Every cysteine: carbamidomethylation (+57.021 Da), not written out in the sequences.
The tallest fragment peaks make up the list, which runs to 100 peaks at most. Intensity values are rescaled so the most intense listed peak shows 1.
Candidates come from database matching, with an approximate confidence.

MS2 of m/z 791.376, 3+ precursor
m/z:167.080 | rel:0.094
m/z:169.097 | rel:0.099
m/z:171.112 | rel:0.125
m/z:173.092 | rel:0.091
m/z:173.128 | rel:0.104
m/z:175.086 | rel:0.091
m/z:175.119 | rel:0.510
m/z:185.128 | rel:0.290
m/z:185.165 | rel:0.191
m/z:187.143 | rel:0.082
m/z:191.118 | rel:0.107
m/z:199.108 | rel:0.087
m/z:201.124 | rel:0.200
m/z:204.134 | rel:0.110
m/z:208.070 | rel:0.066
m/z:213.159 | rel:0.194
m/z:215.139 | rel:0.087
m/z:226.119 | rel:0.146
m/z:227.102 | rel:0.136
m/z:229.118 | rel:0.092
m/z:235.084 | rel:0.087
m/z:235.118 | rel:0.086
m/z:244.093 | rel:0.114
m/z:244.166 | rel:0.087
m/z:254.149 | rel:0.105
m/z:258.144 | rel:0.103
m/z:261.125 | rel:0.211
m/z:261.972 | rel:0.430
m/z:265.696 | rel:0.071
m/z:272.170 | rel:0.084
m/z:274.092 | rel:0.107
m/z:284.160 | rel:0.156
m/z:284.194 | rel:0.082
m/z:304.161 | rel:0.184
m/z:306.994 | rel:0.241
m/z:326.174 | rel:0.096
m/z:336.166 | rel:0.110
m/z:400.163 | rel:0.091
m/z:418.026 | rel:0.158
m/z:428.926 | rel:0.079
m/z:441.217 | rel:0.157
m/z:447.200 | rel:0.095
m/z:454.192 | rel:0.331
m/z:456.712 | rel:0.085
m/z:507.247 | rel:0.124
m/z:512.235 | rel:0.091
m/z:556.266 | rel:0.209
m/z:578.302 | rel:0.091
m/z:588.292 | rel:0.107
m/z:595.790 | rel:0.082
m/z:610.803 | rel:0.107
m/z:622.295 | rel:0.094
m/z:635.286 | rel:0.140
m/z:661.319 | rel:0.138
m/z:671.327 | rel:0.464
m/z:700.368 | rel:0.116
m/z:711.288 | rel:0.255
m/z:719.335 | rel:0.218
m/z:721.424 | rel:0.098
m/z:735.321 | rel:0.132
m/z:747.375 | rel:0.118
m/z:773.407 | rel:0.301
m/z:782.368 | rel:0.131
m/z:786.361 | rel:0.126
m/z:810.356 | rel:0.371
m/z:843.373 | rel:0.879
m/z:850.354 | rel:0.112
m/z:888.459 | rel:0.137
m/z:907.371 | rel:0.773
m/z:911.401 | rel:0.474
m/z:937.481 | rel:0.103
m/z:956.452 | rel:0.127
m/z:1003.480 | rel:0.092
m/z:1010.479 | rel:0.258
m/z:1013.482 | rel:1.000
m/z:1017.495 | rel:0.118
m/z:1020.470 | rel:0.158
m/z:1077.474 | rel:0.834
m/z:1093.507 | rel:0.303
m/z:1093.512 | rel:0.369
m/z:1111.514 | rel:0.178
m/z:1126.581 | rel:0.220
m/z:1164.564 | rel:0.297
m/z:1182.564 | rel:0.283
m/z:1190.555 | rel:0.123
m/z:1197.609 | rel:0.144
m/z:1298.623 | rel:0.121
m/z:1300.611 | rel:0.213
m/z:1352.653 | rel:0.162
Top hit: ALCNHDVTVTAIGIGDM[Oxidation]FHER (99%)
PTMs: oxidation on M17
Chemical formula: C100H158N30O33S2
Theoretical neutral mass: 2371.1049 Da
Share of listed intensity explained: 54%
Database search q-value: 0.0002
Source protein: Collagen alpha-2(VI) chain (COL6A2, A0A8C0T5Q7)
Position in protein: 753-773
Marked peaks:
y1: 175.119
y2: 304.161
y3: 441.217
y4: 588.292
y5: 735.321
y6: 850.354
y7: 907.371
y7^2: 454.192
y8: 1020.470
y9: 1077.474
y10: 1190.555
y10^2: 595.790
b2: 185.128
b6: 711.288
b7: 810.356
b8: 911.401
b9: 1010.479
b10: 1111.514
b10^2: 556.266
b11: 1182.564
b13: 1352.653
y5-CH4SO: 671.327
y7-CH4SO: 843.373
y8-CH4SO: 956.452
y9-CH4SO: 1013.482
y11-CH4SO: 1197.609
y11-H2O^2: 622.295
b8-H2O^2: 447.200
b10-H2O: 1093.507
b11-H2O: 1164.564

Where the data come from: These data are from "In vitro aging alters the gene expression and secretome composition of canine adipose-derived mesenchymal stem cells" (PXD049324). The sample derives from Canis lupus familiaris. Conditions of this sample: strain: adipose-derived mesenchymal stem cells; material: secretome (conditioned culture medium); health: healthy donor; medium: serum-free DMEM low glucose, 48 h; extract: TCA/deoxycholate protein precipitation, trypsin digest. Proteins were digested with trypsin. For these measurements the instrument was Q Exactive Plus.